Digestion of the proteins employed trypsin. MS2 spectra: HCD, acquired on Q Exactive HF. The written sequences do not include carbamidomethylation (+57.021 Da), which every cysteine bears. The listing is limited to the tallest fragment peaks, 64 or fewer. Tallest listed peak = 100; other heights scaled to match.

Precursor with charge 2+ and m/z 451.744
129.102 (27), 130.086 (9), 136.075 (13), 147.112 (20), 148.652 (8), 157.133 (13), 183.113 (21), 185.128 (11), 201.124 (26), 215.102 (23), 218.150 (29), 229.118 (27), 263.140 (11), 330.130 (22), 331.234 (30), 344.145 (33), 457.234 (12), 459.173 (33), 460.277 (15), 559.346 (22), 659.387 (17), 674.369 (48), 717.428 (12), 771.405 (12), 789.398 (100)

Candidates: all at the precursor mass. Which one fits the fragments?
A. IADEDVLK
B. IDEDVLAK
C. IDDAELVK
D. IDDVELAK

Answer: D

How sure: 99%
Explained peaks:
129.102  y1-H2O
130.086  y1-NH3
147.112  y1
157.133  internal LA-CO
185.128  internal LA
201.124  a2
215.102  internal DV
218.150  y2
229.118  b2
330.130  internal DDV
331.234  y3
344.145  b3
459.173  internal DDVE
460.277  y4
559.346  y5
674.369  y6
789.398  y7